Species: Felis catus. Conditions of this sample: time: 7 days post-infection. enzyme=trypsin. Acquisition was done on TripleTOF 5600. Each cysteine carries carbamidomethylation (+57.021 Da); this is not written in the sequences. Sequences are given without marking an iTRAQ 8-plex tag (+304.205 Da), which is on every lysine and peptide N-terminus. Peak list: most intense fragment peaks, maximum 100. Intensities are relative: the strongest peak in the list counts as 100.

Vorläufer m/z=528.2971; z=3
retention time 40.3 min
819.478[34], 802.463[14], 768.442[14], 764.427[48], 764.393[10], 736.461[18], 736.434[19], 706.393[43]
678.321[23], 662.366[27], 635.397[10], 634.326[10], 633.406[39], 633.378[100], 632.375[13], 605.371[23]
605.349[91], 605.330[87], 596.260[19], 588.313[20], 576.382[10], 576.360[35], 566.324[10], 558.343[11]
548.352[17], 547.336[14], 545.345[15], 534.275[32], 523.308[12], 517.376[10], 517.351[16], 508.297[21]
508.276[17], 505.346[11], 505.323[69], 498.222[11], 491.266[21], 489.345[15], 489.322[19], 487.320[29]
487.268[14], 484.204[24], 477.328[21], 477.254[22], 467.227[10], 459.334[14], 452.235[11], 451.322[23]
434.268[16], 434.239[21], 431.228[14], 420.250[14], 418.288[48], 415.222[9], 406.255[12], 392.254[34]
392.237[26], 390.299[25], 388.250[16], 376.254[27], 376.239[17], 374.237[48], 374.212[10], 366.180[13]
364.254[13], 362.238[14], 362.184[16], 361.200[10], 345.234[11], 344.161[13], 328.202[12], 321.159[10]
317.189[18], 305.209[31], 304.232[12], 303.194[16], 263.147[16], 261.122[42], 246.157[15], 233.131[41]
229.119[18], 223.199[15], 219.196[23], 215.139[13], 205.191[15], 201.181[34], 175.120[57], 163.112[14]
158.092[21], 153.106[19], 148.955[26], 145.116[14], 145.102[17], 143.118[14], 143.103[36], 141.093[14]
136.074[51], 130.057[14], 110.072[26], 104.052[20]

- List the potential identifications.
  SLAGMLTPYVAR
ID confidence: 0.99
Other possibilities: none found

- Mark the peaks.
  104.05	imm M
136.07	imm Y
158.09	y_1-NH3
175.12	y_1
246.16	y_2
328.20	y_3-NH3
364.25	a_1
392.24	b_1
431.23	internal PYVA
477.33	a_2
487.32	b_2-H2O
491.27	y_4-NH3
505.32	b_2
508.30	y_4
576.36	b_3
588.31	y_5-NH3
605.35	y_5
633.38	b_4
706.39	y_6
736.43	a_5
764.43	b_5
802.46	y_7-NH3
819.48	y_7

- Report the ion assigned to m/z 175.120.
  For m/z 175.120, the assignment is y_1: the last residue (R), charge 1+.

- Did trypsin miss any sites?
  There are none.

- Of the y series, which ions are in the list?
  y1, y2, y4, y5, y6 and y7.

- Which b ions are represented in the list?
  b1, b2, b3, b4 and b5.